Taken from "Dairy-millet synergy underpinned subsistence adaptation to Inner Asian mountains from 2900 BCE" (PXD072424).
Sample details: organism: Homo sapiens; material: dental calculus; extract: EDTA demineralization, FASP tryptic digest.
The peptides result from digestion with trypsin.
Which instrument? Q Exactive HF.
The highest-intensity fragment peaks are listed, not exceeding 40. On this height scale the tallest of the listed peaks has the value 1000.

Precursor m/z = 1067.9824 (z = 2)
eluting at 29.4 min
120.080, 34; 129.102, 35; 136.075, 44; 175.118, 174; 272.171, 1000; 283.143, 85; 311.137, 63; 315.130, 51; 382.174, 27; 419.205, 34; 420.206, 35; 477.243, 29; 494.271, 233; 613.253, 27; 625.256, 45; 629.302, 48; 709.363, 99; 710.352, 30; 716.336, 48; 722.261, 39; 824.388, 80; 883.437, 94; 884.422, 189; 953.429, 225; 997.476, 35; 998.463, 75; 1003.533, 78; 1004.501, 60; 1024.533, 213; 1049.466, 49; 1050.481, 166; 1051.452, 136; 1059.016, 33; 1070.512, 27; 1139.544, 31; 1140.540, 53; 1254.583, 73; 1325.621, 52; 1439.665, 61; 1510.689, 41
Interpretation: FYANEANANAANPASGGAGN[Deamidated]PR
Conf.: 98%
Modified residues: deamidation on N20
Calculated monoisotopic mass: 2133.9464 Da
Error: +1.8 ppm
Explained intensity: 55%
Stretches of unproven order: F1-Y2, N4-E5, P13-A14, G16-N20
Fragment matches: 175.118 y1 | 272.171 y2 | 629.302 y7 | 716.336 y8 | 884.422 y10 | 998.463 y11 | 1140.540 y13 | 1254.583 y14 | 1325.621 y15 | 1439.665 y16 | 1510.689 y17 | 311.137 b2 | 382.174 b3 | 625.256 b5 | 283.143 a2 | 315.130 internal-ANE | 120.080 immonium F | 136.075 immonium Y